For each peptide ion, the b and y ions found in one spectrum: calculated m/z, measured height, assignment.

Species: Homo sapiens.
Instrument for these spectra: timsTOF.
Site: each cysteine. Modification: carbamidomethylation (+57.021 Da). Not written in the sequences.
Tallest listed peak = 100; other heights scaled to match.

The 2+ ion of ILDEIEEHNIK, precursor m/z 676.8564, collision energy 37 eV
227.1754 56 b2
342.2024 78 b3
374.2398 100 y3
471.2449 95 b4
511.2987 55 y4
584.3290 36 b5
640.3413 77 y5
713.3716 28 b6
769.3839 88 y6
882.4680 64 y7
979.4731 11 b8
1011.5106 25 y8
1093.5160 33 b9
1126.5375 73 y9
1206.6001 24 b10
1239.6216 12 y10

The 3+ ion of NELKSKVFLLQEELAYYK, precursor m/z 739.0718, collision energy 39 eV
473.2395 73 y3
485.2718 41 b4
544.2766 68 y4
578.7979 61 y9^2
635.3399 46 y10^2
657.3607 100 y5
700.3988 37 b6
836.4694 44 b14^2
871.9880 29 b15^2
930.0193 73 y15^2

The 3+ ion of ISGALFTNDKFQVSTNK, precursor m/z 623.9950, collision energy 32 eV
476.2665 47 y8^2
676.3624 45 y6
714.8595 42 y12^2
771.4016 45 y13^2
806.9201 16 y14^2
835.4308 43 y15^2
862.4361 100 b16^2

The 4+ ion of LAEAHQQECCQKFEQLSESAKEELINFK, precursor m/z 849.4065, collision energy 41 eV
408.2242 40 y3
510.7899 94 y8^2
521.3082 88 y4
522.2671 52 b5
634.3923 10 y5
650.3256 36 b6
678.2770 88 b11^2
763.4349 73 y6
778.3842 41 b7
880.3799 28 b14^2
892.4775 31 y7
907.4268 30 b8
1000.9513 100 b16^2
1020.5724 13 y8
1067.4575 77 b9
1091.6095 39 y9
1108.9886 83 b18^2

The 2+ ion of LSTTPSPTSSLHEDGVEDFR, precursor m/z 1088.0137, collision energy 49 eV
322.1874 69 y2
403.2187 100 b4
566.2569 70 y4
722.3468 52 y6
837.3737 75 y7
966.4163 71 y8

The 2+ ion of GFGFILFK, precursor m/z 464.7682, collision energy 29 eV
205.0972 10 b2
262.1186 12 b3
294.1812 37 y2
407.2653 49 y3
409.1870 5 b4
520.3494 28 y4
522.2711 7 b5
667.4178 23 y5
724.4392 100 y6
782.4236 5 b7
871.5076 4 y7

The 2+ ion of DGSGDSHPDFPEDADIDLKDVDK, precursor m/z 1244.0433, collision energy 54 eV
476.2351 100 y4
656.2271 66 b7
753.2798 46 b8
868.3068 84 b9
1015.3752 92 b10
1241.4706 75 b12
1246.6161 63 y11